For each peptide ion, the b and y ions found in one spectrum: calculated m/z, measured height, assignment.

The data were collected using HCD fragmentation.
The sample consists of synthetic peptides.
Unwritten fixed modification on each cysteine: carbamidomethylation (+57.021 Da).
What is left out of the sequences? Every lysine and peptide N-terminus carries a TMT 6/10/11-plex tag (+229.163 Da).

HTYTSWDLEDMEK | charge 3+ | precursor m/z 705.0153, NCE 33
560.767 = 100.0 [b7++] | 376.276 = 84.0 [y1] | 751.386 = 79.0 [y4] | 505.318 = 78.0 [y2] | 636.359 = 55.0 [y3] | 880.428 = 53.0 [y5] | 1120.526 = 50.0 [b7] | 819.420 = 32.0 [b5] |
732.388 = 31.0 [b4] | 631.340 = 29.0 [b3] | 468.277 = 25.0 [b2] | 367.229 = 19.0 [b1] | 993.512 = 13.0 [y6] | 410.214 = 12.0 [b5++] | 1108.539 = 10.0 [y7] | 366.698 = 8.0 [b4++] |
316.174 = 7.0 [b3++] | 617.309 = 6.0 [b8++]

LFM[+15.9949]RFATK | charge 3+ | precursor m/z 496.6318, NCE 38
477.323 = 100.0 [y2] | 548.361 = 77.0 [y3] | 376.276 = 69.0 [y1] | 490.323 = 60.0 [b2] | 343.254 = 58.0 [b1] | 695.429 = 44.0 [y4] | 426.269 = 17.0 [y5++] | 397.233 = 12.0 [b4++] |
239.165 = 6.0 [y2++] | 637.358 = 5.0 [b3] | 506.286 = 2.0 [b6++] | 274.684 = 1.0 [y3++]

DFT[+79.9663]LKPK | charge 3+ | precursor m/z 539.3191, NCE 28
472.339 = 100.0 [y4++] | 572.314 = 56.0 [b5++] | 473.328 = 49.0 [y2] | 415.797 = 16.0 [y3++] | 345.197 = 10.0 [b1] | 636.380 = 7.0 [y6++] | 376.276 = 2.0 [y1] | 492.266 = 2.0 [b2] |
673.280 = 2.0 [b3] | 562.846 = 1.0 [y5++]

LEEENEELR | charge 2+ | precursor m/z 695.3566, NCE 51
175.119 = 100.0 [y1] | 288.203 = 54.0 [y2] | 472.297 = 47.0 [b2] | 343.254 = 38.0 [b1] | 601.339 = 37.0 [b3] | 730.382 = 26.0 [b4] | 844.425 = 14.0 [b5] | 417.246 = 9.0 [y3] |
660.331 = 5.0 [y5] | 546.288 = 3.0 [y4] | 789.374 = 3.0 [y6] | 918.416 = 2.0 [y7] | 973.468 = 2.0 [b6]

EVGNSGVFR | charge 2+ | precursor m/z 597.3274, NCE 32
872.468 = 100.0 [b7] | 773.399 = 87.0 [b6] | 835.442 = 70.0 [y8] | 175.119 = 53.0 [y1] | 359.213 = 51.0 [b1] | 1019.536 = 40.0 [b8] | 736.374 = 39.0 [y7] | 458.281 = 18.0 [b2] |
629.346 = 17.0 [b4] | 716.378 = 13.0 [b5] | 515.303 = 10.0 [b3] | 565.309 = 8.0 [y5] | 478.277 = 6.0 [y4] | 679.352 = 6.0 [y6] | 322.187 = 5.0 [y2] | 421.256 = 2.0 [y3]

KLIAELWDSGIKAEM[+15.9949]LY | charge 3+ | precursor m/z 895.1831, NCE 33
507.342 = 100.0 [b5++] | 563.884 = 99.0 [b6++] | 714.437 = 96.0 [b8++] | 1021.635 = 32.0 [b12++] | 407.302 = 29.0 [b3++] | 656.923 = 28.0 [b7++] | 1121.674 = 27.0 [b14++] | 786.464 = 25.0 [b10++] |
757.953 = 20.0 [b9++] | 1126.760 = 20.0 [b6] | 442.820 = 19.0 [b4++] | 999.538 = 17.0 [y6] | 1013.676 = 16.0 [b5] | 1057.153 = 15.0 [b13++] | 843.006 = 14.0 [b11++] | 1256.676 = 14.0 [y9] |
1371.703 = 14.0 [y10] | 295.165 = 12.0 [y2] | 350.760 = 9.0 [b2++] | 442.201 = 8.0 [y3] | 1169.644 = 8.0 [y8] | 1195.192 = 7.0 [b15++] | 294.218 = 6.0 [b1++] | 884.633 = 6.0 [b4] |
1112.622 = 6.0 [y7] | 1427.866 = 6.0 [b8] | 587.428 = 5.0 [b1] | 182.081 = 4.0 [y1]

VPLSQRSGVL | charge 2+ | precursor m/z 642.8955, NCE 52
329.239 = 100.0 [b1] | 231.170 = 39.0 [y2] | 539.375 = 23.0 [b3] | 426.291 = 9.0 [b2] | 956.552 = 9.0 [y9] | 746.416 = 8.0 [y7] | 626.407 = 7.0 [b4] | 132.102 = 6.0 [y1] |
531.325 = 4.0 [y5] | 659.383 = 3.0 [y6] | 859.500 = 3.0 [y8] | 754.466 = 2.0 [b5] | 455.787 = 1.0 [b6++]

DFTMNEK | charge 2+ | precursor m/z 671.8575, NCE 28
376.276 = 100.0 [y1] | 345.197 = 93.0 [b1] | 505.318 = 88.0 [y2] | 838.397 = 79.0 [b5] | 998.518 = 57.0 [y6] | 967.439 = 56.0 [b6] | 593.313 = 55.0 [b3] | 851.449 = 45.0 [y5] |
750.402 = 37.0 [y4] | 619.361 = 35.0 [y3] | 492.266 = 33.0 [b2] | 724.354 = 17.0 [b4]

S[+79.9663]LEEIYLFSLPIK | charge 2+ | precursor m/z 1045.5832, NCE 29
586.413 = 100.0 [y3] | 376.276 = 39.0 [y1] | 933.597 = 25.0 [y6] | 1209.745 = 19.0 [y8] | 786.529 = 18.0 [y5] | 881.422 = 18.0 [b5] | 768.338 = 17.0 [b4] | 699.497 = 13.0 [y4] |
1044.485 = 13.0 [b6] | 397.169 = 12.0 [b1] | 1157.569 = 12.0 [b7] | 639.295 = 10.0 [b3] | 1304.638 = 10.0 [b8] | 1322.828 = 7.0 [y9] | 1451.871 = 7.0 [y10] | 489.360 = 4.0 [y2]

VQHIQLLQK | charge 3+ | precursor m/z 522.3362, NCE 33
418.253 = 100.0 [b5++] | 594.356 = 58.0 [b3] | 504.334 = 54.0 [y2] | 617.418 = 45.0 [y3] | 297.682 = 41.0 [b3++] | 376.276 = 41.0 [y1] | 474.795 = 39.0 [b6++] | 730.502 = 30.0 [y4] |
457.297 = 25.0 [b2] | 354.224 = 23.0 [b4++] | 707.440 = 21.0 [b4] | 858.561 = 18.0 [y5] | 595.366 = 17.0 [b8++] | 531.337 = 9.0 [b7++] | 329.239 = 4.0 [b1] | 486.326 = 4.0 [y6++] |
835.499 = 4.0 [b5] | 252.671 = 2.0 [y2++] | 309.213 = 2.0 [y3++] | 948.583 = 1.0 [b6] | 971.645 = 1.0 [y6]

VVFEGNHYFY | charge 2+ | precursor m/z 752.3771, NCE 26
506.774 = 100.0 [b7++] | 588.306 = 84.0 [b8++] | 661.840 = 54.0 [b9++] | 875.482 = 49.0 [b6] | 1012.541 = 15.0 [b7] | 704.418 = 8.0 [b4] | 761.440 = 5.0 [b5] | 329.150 = 3.0 [y2] |
329.239 = 3.0 [b1] | 428.307 = 3.0 [b2] | 629.272 = 3.0 [y4] | 492.213 = 2.0 [y3] | 575.375 = 2.0 [b3] | 800.336 = 2.0 [y6] | 1175.516 = 2.0 [y9] | 1076.447 = 1.0 [y8]

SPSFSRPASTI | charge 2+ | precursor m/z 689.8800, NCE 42
317.202 = 100.0 [b1] | 1062.558 = 53.0 [y10] | 648.355 = 40.0 [b4] | 501.287 = 36.0 [b3] | 488.271 = 30.0 [y5] | 446.248 = 21.0 [b6++] | 735.387 = 19.0 [b5] | 233.150 = 14.0 [y2] |
965.505 = 11.0 [y9] | 624.333 = 9.0 [b10++] | 132.102 = 8.0 [y1] | 878.473 = 8.0 [y8] | 573.809 = 6.0 [b9++] | 731.405 = 6.0 [y7] | 320.182 = 5.0 [y3] | 530.293 = 5.0 [b8++] |
644.373 = 5.0 [y6] | 414.255 = 2.0 [b2] | 891.489 = 2.0 [b6] | 531.783 = 1.0 [y10++]

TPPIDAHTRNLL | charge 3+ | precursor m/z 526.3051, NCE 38
331.218 = 100.0 [b1] | 753.437 = 77.0 [y6] | 616.378 = 57.0 [y5] | 824.472 = 33.0 [y7] | 377.222 = 28.0 [y6++] | 939.501 = 25.0 [y8] | 428.271 = 17.0 [b2] | 623.849 = 13.0 [y11++] |
666.865 = 13.0 [b10++] | 412.739 = 11.0 [y7++] | 515.330 = 11.0 [y4] | 638.407 = 10.0 [b4] | 132.102 = 9.0 [y1] | 575.322 = 4.0 [y10++] | 1052.585 = 4.0 [y9] | 470.254 = 3.0 [y8++] |
609.843 = 3.0 [b9++] | 723.407 = 3.0 [b11++] | 1149.637 = 3.0 [y10] | 481.269 = 2.0 [b7++]